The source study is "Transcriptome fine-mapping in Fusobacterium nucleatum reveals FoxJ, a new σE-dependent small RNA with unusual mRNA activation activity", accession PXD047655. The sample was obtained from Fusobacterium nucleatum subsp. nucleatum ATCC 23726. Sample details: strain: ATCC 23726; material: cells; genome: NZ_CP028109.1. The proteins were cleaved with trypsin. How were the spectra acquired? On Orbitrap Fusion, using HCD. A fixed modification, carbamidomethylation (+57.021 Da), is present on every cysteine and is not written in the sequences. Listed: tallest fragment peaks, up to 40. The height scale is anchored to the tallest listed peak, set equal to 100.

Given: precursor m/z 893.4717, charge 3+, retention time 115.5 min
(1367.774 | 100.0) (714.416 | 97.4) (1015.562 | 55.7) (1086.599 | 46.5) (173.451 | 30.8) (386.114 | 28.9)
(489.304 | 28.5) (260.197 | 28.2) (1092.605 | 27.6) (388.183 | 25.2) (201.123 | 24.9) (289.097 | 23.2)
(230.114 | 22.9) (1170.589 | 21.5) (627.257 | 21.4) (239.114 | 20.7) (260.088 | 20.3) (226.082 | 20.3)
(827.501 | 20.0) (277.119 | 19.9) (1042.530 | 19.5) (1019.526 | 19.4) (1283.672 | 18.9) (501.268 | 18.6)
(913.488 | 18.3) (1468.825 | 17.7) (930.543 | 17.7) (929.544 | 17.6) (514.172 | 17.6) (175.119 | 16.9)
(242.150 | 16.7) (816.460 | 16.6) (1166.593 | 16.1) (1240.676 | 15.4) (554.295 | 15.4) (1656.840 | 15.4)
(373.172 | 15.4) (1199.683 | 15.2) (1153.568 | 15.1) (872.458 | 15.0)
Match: ENCQIILTTHTPALAGMLPLESLR
Probability correct: 90%
Chemical formula: C116H196N32O36S2; Theoretical neutral mass: 2677.3931 Da; Mass error: +0.0 ppm; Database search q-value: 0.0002; Source protein: Uncharacterized protein (HMPREF0397_1329, D5RDP4); Location: 363-386; Precursor neutral mass: 2677.393 Da; Residues the ladder does not order: E1-H10, P12-A13, G16-M17, P19-L23
Assignments:
1367.774,y13
714.416,y6
1015.562,y9
1086.599,y10
386.114,b3-H2O
201.123,int SL
289.097,int CQ
627.257,b5-H2O
239.114,int TH
226.082,b2-H2O
827.501,y7
1468.825,y14
514.172,b4-H2O
175.119,y1
242.150,int QI
1199.683,y11